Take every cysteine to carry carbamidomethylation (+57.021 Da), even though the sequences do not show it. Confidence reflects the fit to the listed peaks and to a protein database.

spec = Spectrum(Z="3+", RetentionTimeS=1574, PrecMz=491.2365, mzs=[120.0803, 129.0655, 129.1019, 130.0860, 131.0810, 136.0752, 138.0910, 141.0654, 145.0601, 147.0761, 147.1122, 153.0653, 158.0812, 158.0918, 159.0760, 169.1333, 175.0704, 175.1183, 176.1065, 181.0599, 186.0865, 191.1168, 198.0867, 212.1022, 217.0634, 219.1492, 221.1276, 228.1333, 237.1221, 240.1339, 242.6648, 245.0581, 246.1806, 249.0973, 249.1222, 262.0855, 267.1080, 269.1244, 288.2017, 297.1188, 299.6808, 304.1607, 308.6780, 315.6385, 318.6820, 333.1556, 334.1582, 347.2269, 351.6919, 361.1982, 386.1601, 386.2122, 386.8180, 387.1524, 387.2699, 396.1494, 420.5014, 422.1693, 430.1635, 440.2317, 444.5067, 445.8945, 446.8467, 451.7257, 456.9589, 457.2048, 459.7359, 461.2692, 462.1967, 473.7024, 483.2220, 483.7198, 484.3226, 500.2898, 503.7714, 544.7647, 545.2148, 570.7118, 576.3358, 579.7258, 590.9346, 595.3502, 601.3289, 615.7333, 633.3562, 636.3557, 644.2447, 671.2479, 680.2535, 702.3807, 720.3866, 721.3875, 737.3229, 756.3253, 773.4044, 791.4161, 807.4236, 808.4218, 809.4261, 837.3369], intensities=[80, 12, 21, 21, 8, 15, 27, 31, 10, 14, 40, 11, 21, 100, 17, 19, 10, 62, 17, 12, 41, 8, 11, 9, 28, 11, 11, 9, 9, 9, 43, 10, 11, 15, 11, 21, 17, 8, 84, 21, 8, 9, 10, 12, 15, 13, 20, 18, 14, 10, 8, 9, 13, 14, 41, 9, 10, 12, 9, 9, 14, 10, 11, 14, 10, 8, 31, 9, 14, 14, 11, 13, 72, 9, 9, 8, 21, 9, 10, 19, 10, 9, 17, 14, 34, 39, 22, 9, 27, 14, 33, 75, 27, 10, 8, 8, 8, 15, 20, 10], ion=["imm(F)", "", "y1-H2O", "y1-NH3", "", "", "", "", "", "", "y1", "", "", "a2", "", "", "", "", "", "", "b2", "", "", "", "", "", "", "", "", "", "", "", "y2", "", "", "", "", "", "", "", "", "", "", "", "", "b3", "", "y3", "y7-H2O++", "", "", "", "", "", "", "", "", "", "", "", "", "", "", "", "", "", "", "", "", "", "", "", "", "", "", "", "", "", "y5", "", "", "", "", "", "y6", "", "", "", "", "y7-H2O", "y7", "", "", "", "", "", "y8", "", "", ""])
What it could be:
#1 NAFTGSSSSGTQTVK (confidence 99%)
Molecular formula: C60H98N18O25; Calculated monoisotopic mass: 1470.6951 Da; Bonds covered: 9 of 14; Precursor neutral mass: 1470.688 Da; Residues whose order the peaks leave open: N1-A2, T4-S7, T11-Q12

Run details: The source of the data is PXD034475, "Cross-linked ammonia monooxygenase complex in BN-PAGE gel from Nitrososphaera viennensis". Source organism: Nitrososphaera viennensis EN76. Sample details: strain: EN76; material: membrane protein complex (ammonia monooxygenase band); treatment: DSSO cross-linking; medium: freshwater medium with ammonium chloride and pyruvate, continuous culture; extract: DDM membrane extract, BN-PAGE band 7. Digestion protease: trypsin. Setup: Q Exactive HF, HCD.